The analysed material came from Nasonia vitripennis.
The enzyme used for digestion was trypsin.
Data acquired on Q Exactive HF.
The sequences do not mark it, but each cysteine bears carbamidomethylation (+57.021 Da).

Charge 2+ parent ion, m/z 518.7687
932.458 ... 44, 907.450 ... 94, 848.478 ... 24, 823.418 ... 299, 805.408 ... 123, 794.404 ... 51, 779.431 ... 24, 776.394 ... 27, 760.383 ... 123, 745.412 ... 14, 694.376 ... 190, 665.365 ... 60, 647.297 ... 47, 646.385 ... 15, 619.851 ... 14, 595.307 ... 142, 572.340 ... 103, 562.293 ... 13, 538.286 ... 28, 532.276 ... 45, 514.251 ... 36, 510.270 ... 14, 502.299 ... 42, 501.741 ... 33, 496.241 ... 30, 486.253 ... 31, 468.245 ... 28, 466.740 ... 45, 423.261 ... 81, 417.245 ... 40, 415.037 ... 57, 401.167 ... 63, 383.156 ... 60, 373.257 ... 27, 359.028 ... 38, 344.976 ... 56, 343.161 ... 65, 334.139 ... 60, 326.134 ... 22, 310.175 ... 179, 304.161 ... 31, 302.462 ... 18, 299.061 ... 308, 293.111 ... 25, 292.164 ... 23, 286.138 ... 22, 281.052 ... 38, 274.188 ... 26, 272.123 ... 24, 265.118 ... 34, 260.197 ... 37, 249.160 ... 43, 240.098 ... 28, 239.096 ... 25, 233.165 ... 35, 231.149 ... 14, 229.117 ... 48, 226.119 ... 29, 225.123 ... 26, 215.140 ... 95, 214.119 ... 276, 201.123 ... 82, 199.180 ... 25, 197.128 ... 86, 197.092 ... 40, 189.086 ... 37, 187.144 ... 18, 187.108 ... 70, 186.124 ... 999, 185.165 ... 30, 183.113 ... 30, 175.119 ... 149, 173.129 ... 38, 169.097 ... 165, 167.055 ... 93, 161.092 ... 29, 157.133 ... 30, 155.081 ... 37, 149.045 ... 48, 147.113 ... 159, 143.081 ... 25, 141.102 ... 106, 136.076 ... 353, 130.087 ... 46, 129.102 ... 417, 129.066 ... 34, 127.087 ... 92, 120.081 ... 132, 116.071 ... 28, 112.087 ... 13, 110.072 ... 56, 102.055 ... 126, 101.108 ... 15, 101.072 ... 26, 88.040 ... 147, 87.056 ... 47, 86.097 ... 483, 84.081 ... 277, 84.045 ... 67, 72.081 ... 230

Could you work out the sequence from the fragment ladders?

Given a precursor m/z of 518.7687 and a charge of 2+, the neutral mass equals 1035.523 Da.

From a start of water plus a proton (19.018), the y ions read from the C-terminal end:
y1 147.113: +128.095 = K
y2 310.175: +163.062 = Y
y3 423.261: +113.086 = L/I
y4 538.286: +115.025 = D
y5 595.307: +57.021 = G
y6 694.376: +99.069 = V
y7 823.418: +129.042 = E
The whole peptide (MH+) lies 213.11 above the last y ion, matching a gap, perhaps G + R, or N + V

b fragments, read from the N-terminus, starting with one proton (1.007):
b2 214.119: +213.112 = a gap, perhaps G + R, or N + V
b3 343.161: +129.042 = E

What the steps support is [gap 213.112]EVGDLYK; they leave the rest open. Read L as L or I.

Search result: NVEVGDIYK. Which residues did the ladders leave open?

The gap of 213.112 is NV, calculated 213.111.
The whole peptide comes to 1035.524 Da, against 1035.523 measured.

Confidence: 0.99
Labelled peaks:
72.081  Imm-V
84.045  Imm-E-18
84.081  Imm-K-17
86.097  Imm-L/I
87.056  a1
88.040  Imm-D
101.108  Imm-K
102.055  Imm-E
129.102  y1-18
130.087  y1-17
136.076  Imm-Y
147.113  y1
186.124  a2
197.092  b2-17
201.123  internal VE-28
214.119  b2
229.117  internal VE
272.123  internal VGD
286.138  internal EVG
292.164  y2-18
310.175  y2
326.134  b3-17
343.161  b3
401.167  internal EVGD
423.261  y3
538.286  y4
595.307  y5
694.376  y6
805.408  y7-18
823.418  y7